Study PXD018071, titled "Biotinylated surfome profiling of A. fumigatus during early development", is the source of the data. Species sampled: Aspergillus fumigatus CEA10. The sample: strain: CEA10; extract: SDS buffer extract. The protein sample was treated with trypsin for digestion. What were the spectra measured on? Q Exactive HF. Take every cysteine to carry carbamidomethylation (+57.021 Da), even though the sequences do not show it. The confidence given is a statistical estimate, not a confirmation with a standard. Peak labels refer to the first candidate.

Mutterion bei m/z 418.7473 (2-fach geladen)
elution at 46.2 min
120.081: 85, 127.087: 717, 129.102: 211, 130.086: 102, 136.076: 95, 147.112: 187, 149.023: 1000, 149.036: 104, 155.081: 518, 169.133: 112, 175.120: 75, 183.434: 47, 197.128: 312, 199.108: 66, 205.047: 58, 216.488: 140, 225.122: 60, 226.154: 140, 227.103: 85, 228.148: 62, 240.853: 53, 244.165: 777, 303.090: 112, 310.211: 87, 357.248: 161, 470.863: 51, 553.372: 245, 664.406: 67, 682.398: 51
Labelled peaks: y1 +K at 147.11 | y2 +P at 244.17 | y3 +L at 357.25 | y5 +PV at 553.37 | b2 +GP at 155.08 | y1-H2O at 129.10 | y1-NH3 at 130.09 | y2-H2O at 226.15 | y6-H2O at 664.41 | a2 at 127.09 | int. PV-CO at 169.13 | int. PV at 197.13 | int. PE-CO at 199.11 | int. PE at 227.10 | int. PVL at 310.21
Putative peptide: GPEPVLPK (prob. 0.98)
Formula: C39H65N9O11; Monoisotopic mass: 835.4804 Da; Bond coverage: 5 of 7; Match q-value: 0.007; Protein match: RNA polymerase II degradation factor 1 (KXV57_007049, A0A8H4HSN5); Organism: Aspergillus fumigatus; Observed mass: 835.480 Da